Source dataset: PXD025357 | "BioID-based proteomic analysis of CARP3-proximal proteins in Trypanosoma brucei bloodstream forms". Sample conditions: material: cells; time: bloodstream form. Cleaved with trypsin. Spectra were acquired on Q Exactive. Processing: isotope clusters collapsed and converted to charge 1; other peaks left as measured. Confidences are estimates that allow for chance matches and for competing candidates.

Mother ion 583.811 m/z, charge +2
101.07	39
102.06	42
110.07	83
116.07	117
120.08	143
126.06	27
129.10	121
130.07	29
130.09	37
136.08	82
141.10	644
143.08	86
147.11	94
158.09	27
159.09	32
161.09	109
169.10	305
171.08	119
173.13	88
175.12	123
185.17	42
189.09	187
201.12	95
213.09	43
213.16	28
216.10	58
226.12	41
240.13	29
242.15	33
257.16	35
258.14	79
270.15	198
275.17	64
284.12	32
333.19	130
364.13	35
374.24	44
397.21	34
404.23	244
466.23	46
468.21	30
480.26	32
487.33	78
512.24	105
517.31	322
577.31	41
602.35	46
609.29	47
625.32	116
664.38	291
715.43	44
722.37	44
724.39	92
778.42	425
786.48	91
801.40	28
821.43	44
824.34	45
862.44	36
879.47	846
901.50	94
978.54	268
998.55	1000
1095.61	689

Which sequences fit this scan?
STVTNFLAGTR (confidence 99%)

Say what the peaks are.
120.08 immonium F | 158.09 y1-NH3 | 161.09 a2 | 171.08 b2-H2O | 175.12 y1 | 189.09 b2 | 242.15 int. LAG | 270.15 b3-H2O | 333.19 y3 | 404.23 y4 | 517.31 y5 | 664.38 y6 | 778.42 y7 | 862.44 y8-NH3 | 879.47 y8 | 978.54 y9

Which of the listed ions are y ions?
y1, y3, y4, y5, y6, y7, y8 and y9.